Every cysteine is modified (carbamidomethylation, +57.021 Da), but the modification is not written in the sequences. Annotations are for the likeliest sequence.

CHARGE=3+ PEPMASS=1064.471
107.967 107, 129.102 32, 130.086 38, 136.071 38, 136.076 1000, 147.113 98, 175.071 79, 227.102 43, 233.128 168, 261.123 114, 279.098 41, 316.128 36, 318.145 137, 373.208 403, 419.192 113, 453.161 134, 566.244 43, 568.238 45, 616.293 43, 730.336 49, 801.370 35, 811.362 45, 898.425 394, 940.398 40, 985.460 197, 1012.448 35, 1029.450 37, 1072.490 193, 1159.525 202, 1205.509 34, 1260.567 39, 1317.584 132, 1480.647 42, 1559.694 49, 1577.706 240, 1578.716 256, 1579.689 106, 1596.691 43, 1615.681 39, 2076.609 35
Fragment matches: {"y1": 147.113, "y3": 373.208, "y5": 616.293, "y6": 730.336, "y7": 801.370, "y8": 898.425, "y9": 985.460, "y10": 1072.490, "y11": 1159.525, "y12": 1260.567, "y13": 1317.584, "y14": 1480.647, "y15": 1577.706, "b2": 175.071, "b4": 453.161, "b5": 566.244, "b10": 1029.450, "y1-H2O": 129.102, "y1-NH3": 130.086, "y15-H2O": 1559.694, "b9-H2O": 940.398, "b15-H2O": 1596.691, "EP internal": 227.102, "PY-CO internal": 233.128, "PY internal": 261.123, "YD internal": 279.098, "PYG internal": 318.145, "SYAP internal": 419.192, "immonium Y": 136.076, "y15 13C": 1578.716}
Possible sequences:
* SSYDLGYTAAYTSYAPYGTSSSPANNEPEK (0.99)
PTMs: none; Chemical formula: C140H199N33O53; Explained intensity: 90%; Protein match: Homeobox protein DLX-2 (DLX2, Q07687); Position in protein: 106-135; Neutral mass: 3190.391 Da

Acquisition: Organism: Homo sapiens. Recorded for this sample: material: cells; method: Q Exactive LC-MS/MS. The technique used to fragment the peptides was HCD.